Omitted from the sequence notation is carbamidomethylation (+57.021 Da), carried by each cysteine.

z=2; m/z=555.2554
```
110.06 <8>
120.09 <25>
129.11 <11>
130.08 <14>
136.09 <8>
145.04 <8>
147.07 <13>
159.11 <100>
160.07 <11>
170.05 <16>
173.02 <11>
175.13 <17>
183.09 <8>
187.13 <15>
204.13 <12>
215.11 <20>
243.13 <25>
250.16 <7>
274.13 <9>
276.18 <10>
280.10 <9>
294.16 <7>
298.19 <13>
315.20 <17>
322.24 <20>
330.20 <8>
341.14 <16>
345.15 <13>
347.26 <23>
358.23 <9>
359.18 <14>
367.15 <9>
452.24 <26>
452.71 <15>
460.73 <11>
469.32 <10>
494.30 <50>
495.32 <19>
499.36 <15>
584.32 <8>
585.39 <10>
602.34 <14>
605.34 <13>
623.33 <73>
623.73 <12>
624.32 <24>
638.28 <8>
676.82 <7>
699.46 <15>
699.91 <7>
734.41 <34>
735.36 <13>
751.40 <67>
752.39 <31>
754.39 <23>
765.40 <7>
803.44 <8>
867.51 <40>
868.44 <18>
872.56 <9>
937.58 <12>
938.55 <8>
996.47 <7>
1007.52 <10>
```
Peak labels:
| m/z | ion |
|---|---|
| 175.13 | y1+ |
| 276.18 | y2+ |
| 347.26 | y3+ |
| 494.30 | y4+ |
| 623.33 | y5+ |
| 751.40 | y6+ |
| 937.58 | y7+ |
| 173.02 | b2+ |
| 359.18 | b3+ |
| 330.20 | y3-NH3+ |
| 605.34 | y5-H2O+ |
| 734.41 | y6-NH3+ |
| 341.14 | b3-H2O+ |
| 145.04 | a2+ |
| 469.32 | y7++ or b4-H2O+ |
| 120.09 | imm F |
| 159.11 | imm W |
| 495.32 | y4+ M+1 |
| 735.36 | y6-NH3+ M+1 |
| 752.39 | y6+ M+1 |
| 938.55 | y7+ M+1 |
Candidates:
1. GDWQEFATR - 99%
Modifications: none | Calculated mass: 1108.4938 Da | Mass error: +2.2 ppm | Explained intensity: 50% | Bond coverage: 7 of 8 | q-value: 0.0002 | Taxon: Nitrosopumilus maritimus | Precursor neutral mass: 1108.496 Da

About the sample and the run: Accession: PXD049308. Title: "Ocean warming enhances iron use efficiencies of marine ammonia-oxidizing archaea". The sample was sourced from Nitrosopumilus maritimus SCM1. The sample: strain: SCM1; material: whole cells; medium: trace metal clean medium with 1 mM ammonia. Digestion was done with trypsin. MS instrument: Orbitrap Fusion. Fragment tolerance: 0.5 m/z.